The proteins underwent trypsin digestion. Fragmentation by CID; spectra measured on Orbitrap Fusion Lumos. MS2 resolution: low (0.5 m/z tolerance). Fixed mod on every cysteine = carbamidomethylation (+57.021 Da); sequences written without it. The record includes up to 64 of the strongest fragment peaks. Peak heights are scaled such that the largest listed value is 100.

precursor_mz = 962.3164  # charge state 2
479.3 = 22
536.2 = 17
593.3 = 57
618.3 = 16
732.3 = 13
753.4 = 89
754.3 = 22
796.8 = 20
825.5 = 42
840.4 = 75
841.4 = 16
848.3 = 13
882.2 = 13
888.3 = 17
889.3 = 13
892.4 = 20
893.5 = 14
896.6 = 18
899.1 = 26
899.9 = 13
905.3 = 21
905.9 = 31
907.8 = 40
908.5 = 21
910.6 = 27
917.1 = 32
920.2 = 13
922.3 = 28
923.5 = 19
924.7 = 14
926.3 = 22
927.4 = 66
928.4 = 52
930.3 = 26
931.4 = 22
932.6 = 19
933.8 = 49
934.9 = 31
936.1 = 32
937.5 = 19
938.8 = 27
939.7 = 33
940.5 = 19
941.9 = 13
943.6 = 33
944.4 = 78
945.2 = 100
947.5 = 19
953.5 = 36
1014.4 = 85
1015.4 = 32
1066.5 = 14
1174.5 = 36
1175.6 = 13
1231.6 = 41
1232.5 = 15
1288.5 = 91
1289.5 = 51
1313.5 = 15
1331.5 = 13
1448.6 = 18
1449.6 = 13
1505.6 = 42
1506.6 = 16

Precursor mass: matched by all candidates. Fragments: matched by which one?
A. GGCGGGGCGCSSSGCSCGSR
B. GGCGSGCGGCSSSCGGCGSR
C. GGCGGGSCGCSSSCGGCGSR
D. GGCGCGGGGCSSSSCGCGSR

Answer: B

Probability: 99%
Peak labels: 479.3 = y4+, 536.2 = y5+, 593.3 = y6+, 618.3 = b7-H2O+, 732.3 = b9-H2O+, 753.4 = y7+, 754.3 = y7+ iso1, 796.8 = y16++, 825.5 = y17++, 840.4 = y8+, 841.4 = y8+ iso1, 905.3 = y18++, 927.4 = y9+, 933.8 = y19++, 953.5 = precursor-H2O++, 1014.4 = y10+, 1015.4 = y10+ iso1, 1174.5 = y11+, 1175.6 = y11+ iso1, 1231.6 = y12+, 1232.5 = y12+ iso1, 1288.5 = y13+, 1289.5 = y13+ iso1, 1313.5 = b14-H2O+, 1331.5 = b14+, 1448.6 = y14+, 1449.6 = y14+ iso1, 1505.6 = y15+, 1506.6 = y15+ iso1